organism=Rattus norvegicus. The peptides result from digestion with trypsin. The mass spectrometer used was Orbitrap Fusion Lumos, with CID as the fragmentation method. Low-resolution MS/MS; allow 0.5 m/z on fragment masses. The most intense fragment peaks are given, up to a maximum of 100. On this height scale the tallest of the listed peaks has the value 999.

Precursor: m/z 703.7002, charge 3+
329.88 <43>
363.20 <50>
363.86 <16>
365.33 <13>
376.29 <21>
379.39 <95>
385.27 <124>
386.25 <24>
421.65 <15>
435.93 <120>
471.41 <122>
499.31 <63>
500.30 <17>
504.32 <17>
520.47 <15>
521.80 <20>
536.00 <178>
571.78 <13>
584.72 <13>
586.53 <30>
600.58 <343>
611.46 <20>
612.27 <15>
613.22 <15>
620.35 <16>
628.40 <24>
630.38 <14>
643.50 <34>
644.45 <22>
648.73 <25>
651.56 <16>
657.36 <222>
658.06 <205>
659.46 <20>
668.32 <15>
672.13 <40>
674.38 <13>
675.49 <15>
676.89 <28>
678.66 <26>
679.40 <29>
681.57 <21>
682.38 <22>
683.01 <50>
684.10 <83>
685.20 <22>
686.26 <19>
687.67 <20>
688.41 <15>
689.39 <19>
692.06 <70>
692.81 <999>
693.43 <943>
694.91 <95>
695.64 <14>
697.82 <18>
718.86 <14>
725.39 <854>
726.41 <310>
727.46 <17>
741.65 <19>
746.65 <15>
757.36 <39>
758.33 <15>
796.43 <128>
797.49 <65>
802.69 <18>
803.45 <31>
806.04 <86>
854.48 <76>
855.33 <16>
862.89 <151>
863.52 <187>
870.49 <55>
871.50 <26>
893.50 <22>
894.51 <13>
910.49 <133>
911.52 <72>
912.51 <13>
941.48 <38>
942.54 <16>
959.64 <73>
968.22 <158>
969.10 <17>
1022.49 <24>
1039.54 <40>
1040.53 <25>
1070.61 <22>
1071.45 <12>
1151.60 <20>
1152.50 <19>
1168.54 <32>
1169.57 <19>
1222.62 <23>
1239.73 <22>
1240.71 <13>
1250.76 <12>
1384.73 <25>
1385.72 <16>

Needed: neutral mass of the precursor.
The neutral mass is 2108.079 Da, from (m/z − 1.00728) × 3.

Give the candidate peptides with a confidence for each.
1. [TMT6plex]-HYQVLAEENAPENPLR	99%

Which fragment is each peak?
- 385.27: y3
- 499.31: y4
- 628.40: y5
- 725.39: y6
- 363.20: y6(2+)
- 796.43: y7
- 910.49: y8
- 1039.54: y9
- 1168.54: y10
- 1239.73: y11
- 676.89: y12(2+)
- 757.36: b4
- 379.39: b4(2+)
- 870.49: b5
- 435.93: b5(2+)
- 941.48: b6
- 471.41: b6(2+)
- 1070.61: b7
- 536.00: b7(2+)
- 600.58: b8(2+)
- 657.36: b9(2+)
- 1384.73: b10
- 692.81: b10(2+)
- 806.04: b12(2+)
- 968.22: b15(2+)
- 1022.49: y9-NH3
- 1222.62: y11-NH3
- 684.10: b10-H2O(2+)
- 862.89: b13(2+) or y15-H2O(2+)
- 386.25: y3+i
- 500.30: y4+i
- 758.33: b4+i
- 797.49: y7+i
- 871.50: b5+i
- 942.54: b6+i
- 1040.53: y9+i
- 1071.45: b7+i
- 1169.57: y10+i
- 1240.71: y11+i
- 1385.72: b10+i

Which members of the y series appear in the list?
y3, y4, y5, y6, y7, y8, y9, y10, y11 and y12.

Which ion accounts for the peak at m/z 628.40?
The annotation at m/z 628.40 is y5, which stands for the last 5 residues (ENPLR), charge 1+.

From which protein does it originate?
Signal transducer and activator of transcription (Stat2, Q5XI26), residues 647 to 662 (not unique: other genes encoding it, 1).